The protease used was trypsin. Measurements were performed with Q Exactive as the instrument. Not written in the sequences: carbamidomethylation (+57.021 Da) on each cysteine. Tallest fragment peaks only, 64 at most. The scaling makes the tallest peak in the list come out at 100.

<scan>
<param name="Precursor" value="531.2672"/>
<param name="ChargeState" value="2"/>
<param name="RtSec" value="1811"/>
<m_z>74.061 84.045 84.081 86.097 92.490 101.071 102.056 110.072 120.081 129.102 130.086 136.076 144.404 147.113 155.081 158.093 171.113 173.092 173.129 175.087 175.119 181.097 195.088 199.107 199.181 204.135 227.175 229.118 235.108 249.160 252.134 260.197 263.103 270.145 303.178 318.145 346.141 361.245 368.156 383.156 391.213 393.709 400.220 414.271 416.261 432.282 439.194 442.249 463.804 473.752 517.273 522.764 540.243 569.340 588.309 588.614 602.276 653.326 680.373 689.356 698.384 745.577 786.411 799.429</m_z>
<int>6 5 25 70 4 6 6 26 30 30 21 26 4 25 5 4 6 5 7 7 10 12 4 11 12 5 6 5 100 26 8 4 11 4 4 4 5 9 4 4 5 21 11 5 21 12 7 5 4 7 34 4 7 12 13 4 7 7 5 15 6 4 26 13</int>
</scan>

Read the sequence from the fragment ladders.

The precursor sits at m/z 531.2672 with charge 2+, so the neutral mass is 1060.520 Da.

y series from the C-terminal end, starting value H2O + H+ (19.018):
y1 147.113: +128.095 = K
y2 260.197: +113.084 = L/I
y3 361.245: +101.048 = T
y4 432.282: +71.037 = A
y5 569.340: +137.058 = H
y6 698.384: +129.044 = E
y7 799.429: +101.045 = T
MH+ - last y ion: 262.10 = a gap (could be D + F, or M + M, in either order)

What the steps support is <gap 262.10>TEHATLK; they leave the rest open. I and L are not distinguished.

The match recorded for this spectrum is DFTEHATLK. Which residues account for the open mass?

- DF: calculated 262.095, observed 262.10
Total: 1060.519 Da calculated, 1060.520 Da from the precursor.

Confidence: confident
Peak labels: y(1)+ (147.113), y(2)+ (260.197), y(3)+ (361.245), y(4)+ (432.282), y(5)+ (569.340), y(6)+ (698.384), y(7)+ (799.429), y(7)++ (400.220), y(8)++ (473.752), b(2)+ (263.103), y(1)-H2O+ (129.102), y(1)-NH3+ (130.086), y(4)-H2O+ (414.271), y(6)-H2O+ (680.373), y(7)-H2O++ (391.213), b(3)-H2O+ (346.141), a(2)+ (235.108), internal AT-H2O (155.081), internal AT (173.092), internal TEH (368.156), internal TEHA (439.194), immonium T (74.061), immonium E-H2O (84.045), immonium K-NH3 (84.081), immonium L/I (86.097), immonium E (102.056), immonium H (110.072), immonium F (120.081)